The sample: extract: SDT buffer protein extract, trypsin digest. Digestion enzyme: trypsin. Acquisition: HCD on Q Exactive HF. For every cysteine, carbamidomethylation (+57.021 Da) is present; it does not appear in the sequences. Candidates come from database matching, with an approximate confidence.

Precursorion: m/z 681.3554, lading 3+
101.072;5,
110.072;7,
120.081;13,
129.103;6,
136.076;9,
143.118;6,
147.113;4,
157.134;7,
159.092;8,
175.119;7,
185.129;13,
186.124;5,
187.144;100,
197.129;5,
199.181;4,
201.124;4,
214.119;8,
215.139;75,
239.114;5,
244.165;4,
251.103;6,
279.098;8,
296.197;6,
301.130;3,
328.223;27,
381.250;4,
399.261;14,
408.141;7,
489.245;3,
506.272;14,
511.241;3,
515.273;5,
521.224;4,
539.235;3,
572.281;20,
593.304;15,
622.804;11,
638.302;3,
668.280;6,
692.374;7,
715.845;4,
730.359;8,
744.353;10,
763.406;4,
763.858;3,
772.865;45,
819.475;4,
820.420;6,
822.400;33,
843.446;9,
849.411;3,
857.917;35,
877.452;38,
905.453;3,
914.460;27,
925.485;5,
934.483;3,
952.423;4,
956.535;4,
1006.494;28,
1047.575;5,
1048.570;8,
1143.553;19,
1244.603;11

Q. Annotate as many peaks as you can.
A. 110.072 (H immonium); 120.081 (F immonium); 157.134 (internal LA-CO); 159.092 (W immonium); 175.119 (y1); 185.129 (internal LA); 187.144 (a2); 197.129 (b2-H2O); 214.119 (internal VGG); 215.139 (b2); 239.114 (internal TH); 301.130 (internal GGW); 328.223 (b3); 381.250 (b4-H2O); 399.261 (b4); 489.245 (y4-NH3); 506.272 (y4); 572.281 (y11^2); 593.304 (y5); 622.804 (y12^2); 692.374 (y6); 715.845 (y13^2); 744.353 (y14^2); 763.406 (y7); 763.858 (y15-H2O^2); 772.865 (y15^2); 822.400 (y16^2); 849.411 (y17-NH3^2); 857.917 (y17^2); 877.452 (y9); 905.453 (y18-H2O^2); 914.460 (y18^2); 1006.494 (y10); 1143.553 (y11); 1244.603 (y12)

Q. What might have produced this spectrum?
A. TLLAVGGWTHEGGAVSPFSR
Match confidence: very strong

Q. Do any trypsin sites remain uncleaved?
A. No.

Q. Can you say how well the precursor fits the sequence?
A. The calculated m/z equals 681.3533; accordingly, the error equals +3.1 ppm.

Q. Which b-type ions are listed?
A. b2, b3 and b4.